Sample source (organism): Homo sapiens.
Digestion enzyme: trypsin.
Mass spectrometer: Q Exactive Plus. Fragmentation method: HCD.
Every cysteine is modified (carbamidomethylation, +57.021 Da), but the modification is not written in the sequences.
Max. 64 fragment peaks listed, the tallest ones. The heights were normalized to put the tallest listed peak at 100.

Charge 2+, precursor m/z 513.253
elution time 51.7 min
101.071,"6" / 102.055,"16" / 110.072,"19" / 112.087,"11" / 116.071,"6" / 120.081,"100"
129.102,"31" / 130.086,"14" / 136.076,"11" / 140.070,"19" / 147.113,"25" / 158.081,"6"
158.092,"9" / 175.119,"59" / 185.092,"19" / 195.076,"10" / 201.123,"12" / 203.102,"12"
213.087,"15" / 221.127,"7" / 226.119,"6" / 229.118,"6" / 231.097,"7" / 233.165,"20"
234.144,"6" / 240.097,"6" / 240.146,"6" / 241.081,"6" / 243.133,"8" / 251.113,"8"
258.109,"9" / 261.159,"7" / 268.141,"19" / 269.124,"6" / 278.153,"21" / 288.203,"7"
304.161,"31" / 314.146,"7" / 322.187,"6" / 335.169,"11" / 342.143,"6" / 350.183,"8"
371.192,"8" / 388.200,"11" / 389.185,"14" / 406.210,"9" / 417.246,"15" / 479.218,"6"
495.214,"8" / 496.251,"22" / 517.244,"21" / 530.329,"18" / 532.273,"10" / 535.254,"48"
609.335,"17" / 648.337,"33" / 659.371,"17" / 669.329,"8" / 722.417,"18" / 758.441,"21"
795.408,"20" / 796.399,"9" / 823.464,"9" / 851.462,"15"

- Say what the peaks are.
  m/z 101.07: imm(Q)
m/z 102.06: a1
m/z 120.08: imm(F)
m/z 129.10: y1-18
m/z 130.09: y1-17
m/z 147.11: y1
m/z 203.10: a2
m/z 213.09: b2-18
m/z 231.10: b2
m/z 278.15: y2
m/z 371.19: internal IEQ
m/z 388.20: y3-18
m/z 389.19: y3-17
m/z 406.21: y3
m/z 517.24: y4-18
m/z 535.25: y4
m/z 648.34: y5
m/z 795.41: y6

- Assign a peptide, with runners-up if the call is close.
  ETFIEQMK
Posterior probability: 99%
Lower-ranked matches: n/a

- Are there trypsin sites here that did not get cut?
  No site was missed.